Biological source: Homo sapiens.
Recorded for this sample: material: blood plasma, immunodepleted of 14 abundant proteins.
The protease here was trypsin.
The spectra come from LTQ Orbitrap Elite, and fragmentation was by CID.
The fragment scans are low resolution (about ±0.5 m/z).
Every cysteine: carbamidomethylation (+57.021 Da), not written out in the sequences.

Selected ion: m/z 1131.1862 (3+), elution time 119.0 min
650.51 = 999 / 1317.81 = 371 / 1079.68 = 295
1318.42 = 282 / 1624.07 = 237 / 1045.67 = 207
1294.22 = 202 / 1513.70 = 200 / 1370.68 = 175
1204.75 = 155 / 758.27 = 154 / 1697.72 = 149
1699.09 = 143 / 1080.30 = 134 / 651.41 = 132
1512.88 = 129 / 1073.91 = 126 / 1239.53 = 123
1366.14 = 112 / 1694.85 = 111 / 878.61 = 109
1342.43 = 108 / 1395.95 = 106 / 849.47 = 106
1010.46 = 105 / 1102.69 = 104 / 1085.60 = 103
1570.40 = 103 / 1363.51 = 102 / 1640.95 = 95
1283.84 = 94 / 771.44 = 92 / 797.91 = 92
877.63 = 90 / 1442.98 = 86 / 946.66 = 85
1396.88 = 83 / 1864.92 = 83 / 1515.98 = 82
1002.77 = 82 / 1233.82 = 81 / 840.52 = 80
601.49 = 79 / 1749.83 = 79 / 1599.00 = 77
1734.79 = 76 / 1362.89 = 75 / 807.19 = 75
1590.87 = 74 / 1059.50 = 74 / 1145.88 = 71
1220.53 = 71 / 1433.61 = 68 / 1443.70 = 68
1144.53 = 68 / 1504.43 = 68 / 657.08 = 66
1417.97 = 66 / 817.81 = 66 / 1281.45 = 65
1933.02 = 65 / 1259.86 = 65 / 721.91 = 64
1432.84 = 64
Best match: (+27.99)-QPNCDDPETEEAALVAIDYINQNLPWGYK (very weak, 35%)
Neutral mass: 3390.537 Da
Matched peaks: 650.51 y5, 877.63 y7, 1395.95 y11, 1624.07 y13, 1694.85 y14, 1204.75 y21 2+, 1317.81 y23 2+, 1432.84 y25 2+, 1512.88 y26 2+, 758.27 b6, 1085.60 b9, 1697.72 b15, 849.47 b15 2+, 1102.69 y9-NH3, 840.52 b15-H2O 2+, 1362.89 b24-H2O 2+, 651.41 y5 iso1, 1396.88 y11 iso1